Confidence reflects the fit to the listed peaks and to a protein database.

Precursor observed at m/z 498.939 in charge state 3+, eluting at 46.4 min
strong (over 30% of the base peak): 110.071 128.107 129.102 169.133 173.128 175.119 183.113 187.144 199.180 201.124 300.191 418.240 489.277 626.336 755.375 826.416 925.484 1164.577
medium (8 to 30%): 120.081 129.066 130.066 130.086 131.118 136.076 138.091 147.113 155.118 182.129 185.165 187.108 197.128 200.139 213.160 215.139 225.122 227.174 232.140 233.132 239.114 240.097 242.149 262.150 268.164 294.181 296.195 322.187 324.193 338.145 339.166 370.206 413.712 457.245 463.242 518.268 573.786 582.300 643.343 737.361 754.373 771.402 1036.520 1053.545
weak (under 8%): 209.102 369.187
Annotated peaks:
175.119: y1+
262.150: y2+
418.240: y4+
489.277: y5+
626.336: y6+
755.375: y7+
826.416: y8+
413.712: y8++
925.484: y9+
463.242: y9++
1053.545: y10+
201.124: b2+
737.361: y7-H2O+
369.187: y7-H2O++
1036.520: y10-NH3+
518.268: y10-H2O++
1164.577: y11-NH3+
582.300: y11-H2O++
183.113: b2-H2O+
296.195: b3-H2O+
173.128: a2+
129.066: internal AG
187.108: internal VS
187.144: internal TL-CO
197.128: internal TL-H2O
209.102: internal HA
215.139: internal TL
242.149: internal LQ
338.145: internal AEH
370.206: internal LQQ
110.071: immonium H
Call: VTLQQVAEHAGVSR
Match probability: 99%
Modifications: none | Explained intensity: 59% | Backbone bonds with an ion: 10 of 13 | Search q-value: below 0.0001 | Protein's organism: Priestia megaterium | Neutral mass: 1493.795 Da

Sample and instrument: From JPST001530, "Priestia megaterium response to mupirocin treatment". Material from Priestia megaterium NBRC 15308 = ATCC 14581 was analysed. The sample: strain: NBRC 15308 (ATCC 14581). Digestion enzyme: trypsin. Spectra were acquired on Q Exactive.